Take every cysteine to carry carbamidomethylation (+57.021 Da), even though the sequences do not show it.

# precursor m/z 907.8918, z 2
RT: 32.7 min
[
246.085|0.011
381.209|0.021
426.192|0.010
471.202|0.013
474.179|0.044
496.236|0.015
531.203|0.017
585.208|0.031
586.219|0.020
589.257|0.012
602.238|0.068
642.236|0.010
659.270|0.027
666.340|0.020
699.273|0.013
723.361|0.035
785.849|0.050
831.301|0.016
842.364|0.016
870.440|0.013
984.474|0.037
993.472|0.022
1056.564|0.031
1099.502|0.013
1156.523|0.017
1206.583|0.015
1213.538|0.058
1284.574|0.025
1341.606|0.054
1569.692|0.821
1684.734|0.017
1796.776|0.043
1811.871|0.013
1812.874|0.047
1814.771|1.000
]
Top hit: MNPMGAGGDGGFGGIDFSK - 99%
Chemical formula: C77H115N21O26S2; Monoisotopic mass: 1813.7764 Da; Explained intensity: 89%; Cleavages seen: 13 of 18; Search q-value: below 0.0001; From protein: CS domain-containing protein (PDIGIT_LOCUS809, A0A9W4U2E1); Residues: 137-155; Taxon: Periconia digitata
Identified fragments: 246.09 -> b2; 381.21 -> y3; 471.20 -> int. PMGAGG; 474.18 -> b4; 496.24 -> y4; 531.20 -> b5; 585.21 -> b6-NH3; 602.24 -> b6; 642.24 -> b7-NH3; 659.27 -> b7; 666.34 -> y6; 723.36 -> y7; 831.30 -> b9; 842.36 -> y18²⁺; 870.44 -> y8; 984.47 -> y10; 1099.50 -> y11; 1156.52 -> y12; 1213.54 -> y13; 1284.57 -> y14; 1341.61 -> y15; 1569.69 -> y17; 1814.77 -> precursor

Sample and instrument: The analysed material came from Periconia digitata. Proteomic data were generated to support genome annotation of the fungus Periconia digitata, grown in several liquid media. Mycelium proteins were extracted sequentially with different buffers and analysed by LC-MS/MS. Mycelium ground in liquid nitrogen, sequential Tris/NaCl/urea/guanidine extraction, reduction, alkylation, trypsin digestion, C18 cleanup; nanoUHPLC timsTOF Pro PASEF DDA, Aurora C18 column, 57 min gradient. The sample: strain: Y3 (CNCM I-4278); material: mycelium. Protein digestion was performed with trypsin. Spectrometer: timsTOF Pro.